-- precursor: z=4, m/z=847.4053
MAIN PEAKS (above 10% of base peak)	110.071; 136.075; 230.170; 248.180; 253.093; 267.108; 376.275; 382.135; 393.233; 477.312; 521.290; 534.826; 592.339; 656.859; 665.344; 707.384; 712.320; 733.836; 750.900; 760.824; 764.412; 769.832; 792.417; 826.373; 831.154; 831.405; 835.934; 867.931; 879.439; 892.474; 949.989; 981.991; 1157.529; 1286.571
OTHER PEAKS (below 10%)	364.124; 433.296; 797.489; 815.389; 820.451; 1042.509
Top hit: [TMT6plex]-YQGSVDYDEHDISM[Oxidation]STEN[Deamidated]DK[TMT6plex]YGK[TMT6plex] as its M+1 isotope (fairly high)
Modifications: a TMT 6/10/11-plex tag on the N-terminus, oxidation on M14, deamidation on N18, a TMT 6/10/11-plex tag on K20 and a TMT 6/10/11-plex tag on K23; Calculated mass: 3384.5912 Da; Share of listed intensity explained: 91%; Protein match: Protein DOP1 homolog PFC0245c (PFC0245c, O97239); Residues: 492-514; Protein's organism: Plasmodium falciparum; Measured neutral mass: 3385.592 Da (M+1 peak); Order not fixed by the main ion series: G3-S4, S13-M14, K20-Y21
Peak identities: immonium H at 110.071, immonium Y at 136.075, intact tag at 230.170, internal-HD at 253.093, internal-EH at 267.108, internal-DEH-H2O at 364.124, y_1 at 376.275, internal-DEH at 382.135, b_1 at 393.233, y_2 at 433.296, y_4++ at 477.312, b_2 at 521.290, y_5++ at 534.826, y_6++ at 592.339, y_7++ at 656.859, b_4 at 665.344, y_8++ at 707.384, b_10++ at 712.320, y_9++ at 750.900, b_11-H2O++ at 760.824, b_5 at 764.412, b_11++ at 769.832, b_12++ at 826.373, p-CH4SO++++ at 831.154, p-CH4SO++++ iso1 at 831.405, y_11-CH4SO++ at 835.934, y_11++ at 867.931, b_6 at 879.439, y_13-CH4SO++ at 949.989, y_13++ at 981.991, b_7 at 1042.509, b_8 at 1157.529, b_9 at 1286.571

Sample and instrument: Sample species: Plasmodium falciparum. Sample details: material: schizont-infected erythrocytes; genotype: PfAIP-2xFKBP-GFP with mCherry-FRB-BirA* ligase; extract: streptavidin enrichment of biotinylated proteins; method: TMT labelling, nanoLC-MS/MS Q Exactive Plus, positive DDA; mixed samples: rapalog-treated and untreated. Digest: trypsin.